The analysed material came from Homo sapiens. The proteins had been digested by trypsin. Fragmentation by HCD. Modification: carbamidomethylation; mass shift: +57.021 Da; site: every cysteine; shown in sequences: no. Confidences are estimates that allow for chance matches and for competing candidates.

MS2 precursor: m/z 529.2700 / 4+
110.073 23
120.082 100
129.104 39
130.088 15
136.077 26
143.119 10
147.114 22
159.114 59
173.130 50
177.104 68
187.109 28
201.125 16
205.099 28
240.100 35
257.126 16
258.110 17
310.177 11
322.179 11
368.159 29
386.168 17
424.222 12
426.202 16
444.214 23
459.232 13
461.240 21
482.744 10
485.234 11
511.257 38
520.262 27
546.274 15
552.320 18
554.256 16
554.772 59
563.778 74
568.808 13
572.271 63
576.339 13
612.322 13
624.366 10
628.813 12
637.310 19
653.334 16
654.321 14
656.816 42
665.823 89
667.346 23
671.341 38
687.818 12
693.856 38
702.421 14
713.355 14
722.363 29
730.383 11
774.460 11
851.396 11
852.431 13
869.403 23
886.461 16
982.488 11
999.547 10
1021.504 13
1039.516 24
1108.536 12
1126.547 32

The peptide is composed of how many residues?
Residues: 19.

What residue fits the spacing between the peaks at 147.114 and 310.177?
Observed 163.063, residue mass 163.063, matched to tyrosine (Y).

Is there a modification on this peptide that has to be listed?
No.

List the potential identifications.
SVEQQVIGFSGLSDDKNYK 0.99

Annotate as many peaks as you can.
{"120.082": "imm(F)", "129.104": "y1-H2O", "130.088": "y1-NH3", "136.077": "imm(Y)", "147.114": "y1", "159.114": "a2", "173.130": "internal-LS-CO", "177.104": "internal-GF-CO", "187.109": "b2", "201.125": "internal-LS", "205.099": "internal-GF", "240.100": "internal-EQ-H2O", "257.126": "internal-QQ", "258.110": "internal-EQ", "310.177": "y2", "368.159": "internal-EQQ-H2O", "386.168": "internal-EQQ", "424.222": "y3", "426.202": "b4-H2O", "444.214": "b4", "482.744": "y8-H2O^2", "511.257": "y9-H2O^2", "520.262": "y9^2", "552.320": "y4", "554.256": "b5-H2O", "554.772": "y10-H2O^2", "563.778": "y10^2", "572.271": "b5", "637.310": "y11^2", "653.334": "b6-H2O", "654.321": "b6-NH3", "656.816": "y12-H2O^2", "665.823": "y12^2", "667.346": "y5", "671.341": "b6", "713.355": "y13-H2O^2", "722.363": "y13^2", "851.396": "y7-H2O", "869.403": "y7", "982.488": "y8", "1021.504": "y9-H2O", "1039.516": "y9", "1108.536": "y10-H2O", "1126.547": "y10"}

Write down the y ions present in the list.
y1, y2, y3, y4, y5, y7, y8, y9, y10, y11, y12 and y13.

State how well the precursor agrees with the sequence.
We calculate m/z 529.2655, so the error is +8.6 ppm.